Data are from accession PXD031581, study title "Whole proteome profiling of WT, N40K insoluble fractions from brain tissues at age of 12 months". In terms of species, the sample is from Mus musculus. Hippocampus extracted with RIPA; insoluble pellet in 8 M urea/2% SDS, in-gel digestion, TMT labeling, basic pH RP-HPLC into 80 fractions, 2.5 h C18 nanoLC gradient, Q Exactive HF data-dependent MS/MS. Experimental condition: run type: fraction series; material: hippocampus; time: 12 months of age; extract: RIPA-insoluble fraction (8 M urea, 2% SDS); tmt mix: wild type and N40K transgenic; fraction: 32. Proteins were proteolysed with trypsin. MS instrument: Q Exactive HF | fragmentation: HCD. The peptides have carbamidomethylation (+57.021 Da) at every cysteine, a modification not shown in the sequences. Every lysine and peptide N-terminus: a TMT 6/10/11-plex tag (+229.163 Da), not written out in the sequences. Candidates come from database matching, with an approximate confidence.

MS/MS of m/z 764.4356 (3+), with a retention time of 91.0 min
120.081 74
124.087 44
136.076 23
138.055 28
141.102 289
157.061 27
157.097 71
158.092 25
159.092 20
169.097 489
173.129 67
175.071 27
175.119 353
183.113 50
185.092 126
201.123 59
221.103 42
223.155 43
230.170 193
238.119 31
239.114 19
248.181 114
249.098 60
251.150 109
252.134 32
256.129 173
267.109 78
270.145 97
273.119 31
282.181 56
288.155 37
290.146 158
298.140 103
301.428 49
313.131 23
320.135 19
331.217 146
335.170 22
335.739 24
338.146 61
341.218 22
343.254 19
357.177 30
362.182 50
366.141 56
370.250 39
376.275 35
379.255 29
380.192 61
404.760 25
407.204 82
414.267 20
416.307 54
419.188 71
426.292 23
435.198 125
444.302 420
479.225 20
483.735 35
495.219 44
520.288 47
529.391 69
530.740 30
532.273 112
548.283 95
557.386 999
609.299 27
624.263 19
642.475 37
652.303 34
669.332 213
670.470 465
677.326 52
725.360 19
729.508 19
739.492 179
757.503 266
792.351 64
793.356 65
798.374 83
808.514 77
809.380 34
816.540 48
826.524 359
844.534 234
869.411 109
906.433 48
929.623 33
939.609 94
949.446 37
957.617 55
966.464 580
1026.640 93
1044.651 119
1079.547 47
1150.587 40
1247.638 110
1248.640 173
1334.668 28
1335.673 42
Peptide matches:
1. TLLISSLSPALPAEHLEDR (confidence 99%)
Modified residues: only the fixed ones
Precursor error: +5.0 ppm
Share of listed intensity explained: 85%
Backbone bonds with an ion: 18 of 18
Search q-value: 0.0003
Taxon: Mus musculus
Precursor neutral mass: 2290.285 Da
Residues whose order the peaks leave open: none
Peak annotations:
mz,ion
141.102,internal PA-CO
157.061,internal SS-H2O
157.097,internal SP-CO
158.092,y1-NH3
169.097,internal PA
173.129,internal IS-CO
175.071,internal SS
175.119,y1
183.113,internal IS-H2O
185.092,internal SP
201.123,internal IS
223.155,internal HL-CO
230.170,whole tag
238.119,internal SPA-H2O
239.114,internal EH-CO
249.098,internal EH-H2O
251.150,internal HL
256.129,internal SPA
267.109,internal EH
270.145,internal ISS-H2O
273.119,y2-NH3
282.181,internal PAL
288.155,internal ISS
290.146,y2
298.140,internal PAE
320.135,internal AEH-H2O
331.217,b1
335.170,y5(2+)
338.146,internal AEH
362.182,internal EHL-H2O
380.192,internal EHL
416.307,a2
419.188,y3
426.292,b2-H2O
435.198,internal PAEH
444.302,b2
483.735,y8(2+)
495.219,internal HLED
529.391,a3
532.273,y4
548.283,internal PAEHL
557.386,b3
642.475,a4
652.303,y5-NH3
669.332,y5
670.470,b4
677.326,internal PAEHLE
729.508,a5
739.492,b5-H2O
757.503,b5
798.374,y6
816.540,a6
826.524,b6-H2O
844.534,b6
869.411,y7
929.623,a7
939.609,b7-H2O
949.446,y8-NH3
957.617,b7
966.464,y8
1026.640,b8-H2O
1044.651,b8
1079.547,y9
1150.587,y10
1247.638,y11
1334.668,y12
1335.673,y12+i